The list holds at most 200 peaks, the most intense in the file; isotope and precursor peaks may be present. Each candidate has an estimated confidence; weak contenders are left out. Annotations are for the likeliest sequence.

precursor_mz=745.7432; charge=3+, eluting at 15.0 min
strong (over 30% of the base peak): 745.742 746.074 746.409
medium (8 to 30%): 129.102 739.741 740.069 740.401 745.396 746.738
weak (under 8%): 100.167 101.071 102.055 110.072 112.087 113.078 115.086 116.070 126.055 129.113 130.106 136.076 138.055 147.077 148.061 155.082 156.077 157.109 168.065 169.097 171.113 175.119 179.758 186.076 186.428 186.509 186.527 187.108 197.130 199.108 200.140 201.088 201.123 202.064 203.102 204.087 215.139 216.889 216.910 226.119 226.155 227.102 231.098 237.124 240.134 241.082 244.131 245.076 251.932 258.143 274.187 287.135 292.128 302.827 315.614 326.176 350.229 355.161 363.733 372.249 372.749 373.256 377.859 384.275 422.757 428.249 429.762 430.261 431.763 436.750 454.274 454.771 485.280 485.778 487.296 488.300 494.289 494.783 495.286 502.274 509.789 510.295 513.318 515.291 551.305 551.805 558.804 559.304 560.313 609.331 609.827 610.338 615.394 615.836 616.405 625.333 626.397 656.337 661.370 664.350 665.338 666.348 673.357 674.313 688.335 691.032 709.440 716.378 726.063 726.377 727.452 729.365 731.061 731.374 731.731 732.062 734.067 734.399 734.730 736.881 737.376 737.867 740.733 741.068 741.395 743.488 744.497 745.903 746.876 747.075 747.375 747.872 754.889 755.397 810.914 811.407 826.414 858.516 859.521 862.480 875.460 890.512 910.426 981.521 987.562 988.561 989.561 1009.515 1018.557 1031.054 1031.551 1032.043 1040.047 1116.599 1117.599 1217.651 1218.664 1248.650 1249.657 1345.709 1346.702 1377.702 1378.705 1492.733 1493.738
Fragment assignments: 175.119 (y1 +R), 274.187 (y2 +V), 487.296 (y4 +NV), 615.394 (y5 +K), 743.488 (y6 +K), 372.249 (y6(2+)), 858.516 (y7 +D), 429.762 (y7(2+)), 987.562 (y8 +E), 494.289 (y8(2+)), 1116.599 (y9 +E), 558.804 (y9(2+)), 1217.651 (y10 +T), 609.331 (y10(2+)), 1345.709 (y11 +Q), 673.357 (y11(2+)), 754.889 (y12(2+) +Y), 1040.047 (y17(2+)), 384.275 (b3 +RVK), 513.318 (b4 +E), 626.397 (b5 +L), 727.452 (b6 +T), 890.512 (b7 +Y), 1018.557 (b8 +Q), 509.789 (b8(2+)), 1248.650 (b10 +TE), 1377.702 (b11 +E), 1492.733 (b12 +D), 810.914 (b13(2+) +K), 981.521 (b16(2+) +KNV), 1031.054 (b17(2+) +V), 157.109 (y1-18), 363.733 (y6-17(2+)), 485.280 (y8-18(2+)), 664.350 (y11-18(2+)), 709.440 (b6-18), 436.750 (b7-18(2+)), 551.305 (b9-18(2+)), 615.836 (b10-18(2+)), 737.867 (b12-18(2+)), 129.113 (a1), 739.741 (prec-18(3+)), 740.069 (prec-17(3+)), 745.742 (prec(3+)), 197.130 (int LT-18), 203.102 (int TE-28), 215.139 (int LT), 231.098 (int TE), 240.134 (int KE-18), 244.131 (int DK), 245.076 (int ED), 258.143 (int KE), 292.128 (int YQ), 101.071 (Imm-Q), 102.055 (Imm-E), 112.087 (Imm-R-17), 136.076 (Imm-Y), 372.749 (y6(2+) iso1), 430.261 (y7(2+) iso1), 485.778 (y8-18(2+) iso1), 488.300 (y4 iso1), 510.295 (b8(2+) iso1), 551.805 (b9-18(2+) iso1), 559.304 (y9(2+) iso1), 609.827 (y10(2+) iso1), 740.401 (prec-17(3+) iso1), 740.733 (prec-17(3+) iso2), 741.068 (prec-17(3+) iso3), 744.497 (y6 iso1), 746.074 (prec(3+) iso1), 746.409 (prec(3+) iso2), 746.738 (prec(3+) iso3), 755.397 (y12(2+) iso1), 859.521 (y7 iso1), 988.561 (y8 iso1), 989.561 (y8 iso2), 1031.551 (b17(2+) iso1), 1117.599 (y9 iso1), 1218.664 (y10 iso1), 1249.657 (b10 iso1), 1346.702 (y11 iso1), 1378.705 (b11 iso1), 1493.738 (b12 iso1)
Interpretation: RVKELTYQTEEDKKNVVR, probability 99%
Calculated mass: 2234.2019 Da
Error: +2.6 ppm
Explained intensity: 78%
Bond coverage: 15 of 17
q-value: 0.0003
Residues whose order the peaks leave open: V2-K3, N15-V16

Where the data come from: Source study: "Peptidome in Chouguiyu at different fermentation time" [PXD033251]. This sample is of Siniperca chuatsi origin. Sample details: material: fermented fish (Chouguiyu); treatment: spontaneous fermentation; time: 8 days fermentation; extract: peptide extract (0.01 M HCl, ethanol deproteinised). Note that the peptides were measured with no protease digestion. Instrument = Q Exactive HF; fragmentation = HCD.